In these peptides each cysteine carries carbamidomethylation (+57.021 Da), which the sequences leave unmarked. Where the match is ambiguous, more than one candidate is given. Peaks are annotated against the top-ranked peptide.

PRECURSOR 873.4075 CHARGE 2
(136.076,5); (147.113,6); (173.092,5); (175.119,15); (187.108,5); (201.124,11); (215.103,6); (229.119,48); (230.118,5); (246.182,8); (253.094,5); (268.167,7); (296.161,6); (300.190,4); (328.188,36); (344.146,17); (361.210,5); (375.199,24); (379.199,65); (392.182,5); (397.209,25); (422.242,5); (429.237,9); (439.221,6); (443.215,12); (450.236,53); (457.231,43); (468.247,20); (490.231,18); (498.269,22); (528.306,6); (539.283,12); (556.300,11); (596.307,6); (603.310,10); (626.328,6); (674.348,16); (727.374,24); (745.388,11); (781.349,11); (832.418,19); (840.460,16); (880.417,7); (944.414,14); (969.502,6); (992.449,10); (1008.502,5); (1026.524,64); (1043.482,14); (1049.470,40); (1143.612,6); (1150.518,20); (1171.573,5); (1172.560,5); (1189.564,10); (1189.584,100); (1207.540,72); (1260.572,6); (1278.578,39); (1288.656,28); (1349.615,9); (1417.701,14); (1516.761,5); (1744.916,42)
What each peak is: y1+ +R 175.119; y3+ +AE 375.199; y4+ +D 490.231; y5+ +L 603.310; y6+ +A 674.348; y7+ +A 745.388; y8+ +S 832.418; y9+ +C 992.449; y10+ +G 1049.470; y11+ +T 1150.518; y12+ +G 1207.540; y13+ +A 1278.578; y14+ +A 1349.615; b3+ +[Gln->pyro-Glu]-QAI 296.161; b4+ +T 397.209; b5+ +A 468.247; b6+ +A 539.283; b7+ +G 596.307; y7-H2O+ 727.374; y13-H2O+ 1260.572; b4-H2O+ 379.199; b5-H2O+ 450.236; a3+ 268.167; internal TA 173.092; internal LD-CO 201.124; internal LD 229.119
ID: [Gln->pyro-Glu]-QAITAAGTGCSAALDAER
Certainty: 0.99
Modified residues: cyclisation to pyroglutamate on the N-terminus | Chemical formula: C70H116N22O28S | Theoretical neutral mass: 1744.8050 Da | Precursor mass error: -2.6 ppm | Intensity explained: 50% | Precursor neutral mass: 1744.800 Da | Stretches of unproven order: Q1-I3, A16-E17

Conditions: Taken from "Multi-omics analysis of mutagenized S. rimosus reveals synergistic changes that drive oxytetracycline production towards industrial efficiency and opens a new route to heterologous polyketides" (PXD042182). Taxonomy: Streptomyces rimosus subsp. rimosus. The sample: material: cells. Peptides were produced with trypsin as the protease. Tandem mass spectra were obtained on Q Exactive HF. Processing: isotope clusters collapsed and converted to charge 1; other peaks left as measured.